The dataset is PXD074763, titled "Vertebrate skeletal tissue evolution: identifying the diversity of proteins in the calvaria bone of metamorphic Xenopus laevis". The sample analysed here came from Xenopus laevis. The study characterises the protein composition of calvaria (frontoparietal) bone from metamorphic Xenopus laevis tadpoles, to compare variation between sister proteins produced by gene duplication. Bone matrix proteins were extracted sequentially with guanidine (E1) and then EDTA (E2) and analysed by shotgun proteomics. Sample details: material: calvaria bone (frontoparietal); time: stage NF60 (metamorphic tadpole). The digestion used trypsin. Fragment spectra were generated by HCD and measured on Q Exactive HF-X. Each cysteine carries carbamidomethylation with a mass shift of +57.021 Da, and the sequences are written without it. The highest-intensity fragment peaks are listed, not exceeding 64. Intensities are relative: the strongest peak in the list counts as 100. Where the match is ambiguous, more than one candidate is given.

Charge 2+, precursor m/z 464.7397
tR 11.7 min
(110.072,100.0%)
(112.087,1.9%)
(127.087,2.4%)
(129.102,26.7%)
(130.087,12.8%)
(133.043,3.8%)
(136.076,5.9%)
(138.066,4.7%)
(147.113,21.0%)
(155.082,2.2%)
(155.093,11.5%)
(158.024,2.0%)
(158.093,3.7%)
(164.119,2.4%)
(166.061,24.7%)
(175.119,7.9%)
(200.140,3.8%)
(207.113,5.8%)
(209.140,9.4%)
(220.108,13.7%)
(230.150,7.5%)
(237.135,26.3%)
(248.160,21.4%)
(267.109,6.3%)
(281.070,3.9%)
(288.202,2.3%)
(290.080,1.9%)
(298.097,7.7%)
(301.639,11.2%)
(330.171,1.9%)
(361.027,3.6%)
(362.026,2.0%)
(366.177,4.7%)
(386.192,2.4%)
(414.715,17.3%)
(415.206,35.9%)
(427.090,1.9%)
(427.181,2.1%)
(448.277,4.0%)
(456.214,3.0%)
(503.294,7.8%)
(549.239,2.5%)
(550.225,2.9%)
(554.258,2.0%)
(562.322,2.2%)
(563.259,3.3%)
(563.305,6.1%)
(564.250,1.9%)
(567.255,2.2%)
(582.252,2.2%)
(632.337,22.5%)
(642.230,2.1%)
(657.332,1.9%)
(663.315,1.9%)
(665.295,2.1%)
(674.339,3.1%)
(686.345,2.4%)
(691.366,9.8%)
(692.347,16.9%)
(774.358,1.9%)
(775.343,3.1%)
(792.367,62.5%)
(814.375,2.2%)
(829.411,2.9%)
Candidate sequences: {"VHEN(+0.98)SITK": 0.95}
Mods: deamidation on N4; Formula: C39H65N11O15; Calculated mass: 927.4662 Da; Precursor mass error: -1.4 ppm; Explained intensity: 51%; Backbone bonds with an ion: 6 of 7; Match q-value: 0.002; Residues whose order the peaks leave open: S5-I6
Labelled peaks: 147.113: y_1; 248.160: y_2; 448.277: y_4; 563.305: y_5; 692.347: y_6; 829.411: y_7; 415.206: y_7(2+); 237.135: b_2; 366.177: b_3; 129.102: y_1-H2O; 130.087: y_1-NH3; 230.150: y_2-H2O; 674.339: y_6-H2O; 550.225: b_5-H2O; 663.315: b_6-H2O; 209.140: a_2; 267.109: internal HE; 110.072: imm(H)